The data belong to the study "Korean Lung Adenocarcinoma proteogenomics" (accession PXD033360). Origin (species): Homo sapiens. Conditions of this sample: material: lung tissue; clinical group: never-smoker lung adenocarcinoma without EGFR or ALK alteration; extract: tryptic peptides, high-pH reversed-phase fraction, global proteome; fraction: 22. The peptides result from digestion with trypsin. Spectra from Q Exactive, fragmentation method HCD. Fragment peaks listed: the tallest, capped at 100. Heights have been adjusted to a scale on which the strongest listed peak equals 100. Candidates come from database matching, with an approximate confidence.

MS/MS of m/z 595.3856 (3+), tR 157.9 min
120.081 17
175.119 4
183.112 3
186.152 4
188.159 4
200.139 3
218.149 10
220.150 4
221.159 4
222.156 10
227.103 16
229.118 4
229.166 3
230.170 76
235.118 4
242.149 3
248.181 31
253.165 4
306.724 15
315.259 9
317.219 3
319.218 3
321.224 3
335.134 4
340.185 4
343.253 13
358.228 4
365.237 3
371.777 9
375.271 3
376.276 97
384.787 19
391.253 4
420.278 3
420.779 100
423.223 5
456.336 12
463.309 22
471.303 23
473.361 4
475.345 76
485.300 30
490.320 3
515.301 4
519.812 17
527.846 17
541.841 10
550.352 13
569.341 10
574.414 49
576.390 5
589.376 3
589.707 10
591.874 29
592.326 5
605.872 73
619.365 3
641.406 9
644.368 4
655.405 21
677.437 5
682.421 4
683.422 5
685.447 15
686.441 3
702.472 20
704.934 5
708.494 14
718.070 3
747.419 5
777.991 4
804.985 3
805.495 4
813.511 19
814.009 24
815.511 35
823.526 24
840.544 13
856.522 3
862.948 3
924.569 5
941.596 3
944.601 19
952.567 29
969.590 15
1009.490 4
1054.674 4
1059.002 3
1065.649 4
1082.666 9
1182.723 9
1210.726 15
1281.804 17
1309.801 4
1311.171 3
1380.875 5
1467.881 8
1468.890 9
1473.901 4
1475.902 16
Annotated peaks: [(376.276, "y1"), (475.345, "y2"), (574.414, "y3"), (702.472, "y4"), (944.601, "y6"), (343.253, "b1"), (456.336, "b2"), (306.724, "b3(2+)"), (840.544, "b5"), (420.779, "b5(2+)"), (969.590, "b6"), (485.300, "b6(2+)"), (1082.666, "b7"), (541.841, "b7(2+)"), (1210.726, "b8"), (605.872, "b8(2+)"), (1309.801, "b9"), (655.405, "b9(2+)"), (704.934, "b10(2+)"), (685.447, "y4-NH3"), (708.494, "b4-NH3"), (823.526, "b5-NH3"), (952.567, "b6-NH3"), (1065.649, "b7-NH3"), (315.259, "a1"), (941.596, "a6"), (1054.674, "a7"), (1281.804, "a9"), (589.376, "precursor-H2O(3+)"), (589.707, "precursor-NH3(3+)"), (229.118, "int. ID"), (242.149, "int. LQ"), (230.170, "tag ion")]
Match: [TMT6plex]-LLRIDELQVVK[TMT6plex]
Confidence: confident, 99%
Formula: C76[13C]8H148N18[15N]2O21
Precursor mass error: +0.7 ppm
Explained intensity: 60%
Source protein: E3 ubiquitin-protein ligase UBR5 (UBR5, O95071)
Residues: 710-720